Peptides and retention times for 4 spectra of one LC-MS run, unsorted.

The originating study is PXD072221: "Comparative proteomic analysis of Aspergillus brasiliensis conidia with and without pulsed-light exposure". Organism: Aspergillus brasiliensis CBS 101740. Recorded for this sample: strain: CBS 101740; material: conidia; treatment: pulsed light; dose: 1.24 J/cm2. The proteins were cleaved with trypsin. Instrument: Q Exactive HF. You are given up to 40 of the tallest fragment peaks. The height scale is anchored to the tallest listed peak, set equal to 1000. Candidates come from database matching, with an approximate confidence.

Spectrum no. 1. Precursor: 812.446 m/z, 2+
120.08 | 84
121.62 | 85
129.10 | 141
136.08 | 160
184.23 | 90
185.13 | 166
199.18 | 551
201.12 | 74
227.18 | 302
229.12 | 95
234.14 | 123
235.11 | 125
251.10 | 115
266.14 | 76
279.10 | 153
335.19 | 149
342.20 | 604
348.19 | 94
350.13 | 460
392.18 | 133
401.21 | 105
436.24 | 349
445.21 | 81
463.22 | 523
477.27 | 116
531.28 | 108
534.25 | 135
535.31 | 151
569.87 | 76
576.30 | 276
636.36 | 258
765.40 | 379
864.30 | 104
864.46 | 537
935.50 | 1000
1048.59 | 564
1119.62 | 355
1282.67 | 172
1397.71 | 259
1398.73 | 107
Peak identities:
935.50  y9
342.20  b3
1048.59  y10
199.18  a2
864.46  y8
463.22  internal-LDYA
350.13  internal-DYA
765.40  y7
1119.62  y11
436.24  y4
227.18  b2
576.30  b5
1397.71  y13
636.36  y6
1282.67  y12
185.13  internal-AI
136.08  imm(Y)
279.10  internal-DY
535.31  y5
335.19  y3
129.10  y1-H2O
392.18  internal-LDY
235.11  internal-YA
234.14  y2
251.10  internal-DY-CO
229.12  internal-LD
348.19  internal-YAI
201.12  internal-TV
Best candidate: LLDYAIAVETVTTSK (0.99)
Elution time: 73.1 minutes

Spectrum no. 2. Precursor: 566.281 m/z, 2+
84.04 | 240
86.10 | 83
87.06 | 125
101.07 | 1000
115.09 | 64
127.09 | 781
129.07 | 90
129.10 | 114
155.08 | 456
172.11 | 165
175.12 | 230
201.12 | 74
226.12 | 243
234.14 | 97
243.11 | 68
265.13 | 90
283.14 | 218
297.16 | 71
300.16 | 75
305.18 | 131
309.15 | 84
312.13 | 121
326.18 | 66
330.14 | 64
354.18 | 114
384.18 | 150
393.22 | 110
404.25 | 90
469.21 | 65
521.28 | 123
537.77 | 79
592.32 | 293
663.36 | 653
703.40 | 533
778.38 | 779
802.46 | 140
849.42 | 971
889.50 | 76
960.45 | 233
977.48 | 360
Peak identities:
101.07  imm(Q)
849.42  y8
127.09  a2
778.38  y7
663.36  y6
155.08  b2
977.48  y9
592.32  y5
226.12  internal-PQ
84.04  imm(Q-NH3)
960.45  y9-NH3
175.12  y1
283.14  b3
521.28  y4
354.18  b4
393.22  y3
265.13  b3-H2O
537.77  y10++
297.16  internal-PQA
326.18  a4
469.21  b5
Best candidate: GPQADAAQFAR (0.99)
Elution time: 24.5 minutes

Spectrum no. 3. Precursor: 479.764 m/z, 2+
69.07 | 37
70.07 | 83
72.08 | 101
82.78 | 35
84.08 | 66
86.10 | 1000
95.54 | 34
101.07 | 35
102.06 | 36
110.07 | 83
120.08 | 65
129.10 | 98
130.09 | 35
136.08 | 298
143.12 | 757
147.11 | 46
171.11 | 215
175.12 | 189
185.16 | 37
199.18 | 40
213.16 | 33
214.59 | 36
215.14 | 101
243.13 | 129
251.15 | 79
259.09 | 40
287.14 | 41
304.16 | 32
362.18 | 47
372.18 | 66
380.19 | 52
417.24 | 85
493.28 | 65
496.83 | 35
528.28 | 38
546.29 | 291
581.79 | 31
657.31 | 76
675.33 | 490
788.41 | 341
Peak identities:
86.10  imm(L/I)
143.12  a2
675.33  y5
788.41  y6
546.29  y4
171.11  b2
175.12  y1
243.13  internal-IE
215.14  internal-IE-CO
417.24  y3
657.31  y5-H2O
372.18  internal-IEE
287.14  y2-NH3
259.09  internal-EE
528.28  y4-H2O
102.06  imm(E)
304.16  y2
Best candidate: GIIEEIER (0.99)
Elution time: 47.3 minutes

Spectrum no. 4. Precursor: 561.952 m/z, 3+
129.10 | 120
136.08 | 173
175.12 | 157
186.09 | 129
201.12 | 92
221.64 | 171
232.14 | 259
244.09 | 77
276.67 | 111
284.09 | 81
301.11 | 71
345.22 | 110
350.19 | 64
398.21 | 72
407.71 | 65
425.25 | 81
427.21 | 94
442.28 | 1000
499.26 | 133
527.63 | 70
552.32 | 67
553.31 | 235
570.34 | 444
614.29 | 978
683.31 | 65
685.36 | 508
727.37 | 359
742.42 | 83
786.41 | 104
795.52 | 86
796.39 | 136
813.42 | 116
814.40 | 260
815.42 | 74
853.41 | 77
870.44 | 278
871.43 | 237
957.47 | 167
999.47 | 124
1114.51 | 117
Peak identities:
442.28  y4
614.29  b6
685.36  y6
570.34  y5
727.37  b7
870.44  y8
814.40  b8
232.14  y2
871.43  b9
553.31  y5-NH3
221.64  y4++
957.47  y9
175.12  y1
796.39  b8-H2O
499.26  b5
186.09  internal-GQ
1114.51  b11
813.42  y7
345.22  y3
786.41  a8
427.21  b9-H2O++
201.12  internal-LS
425.25  y4-NH3
853.41  b9-H2O
244.09  internal-QD
398.21  y7-H2O++
301.11  internal-GQD
407.71  b8++
Best candidate: GREGVDLSGQDQPLGR (0.99)
Elution time: 28.9 minutes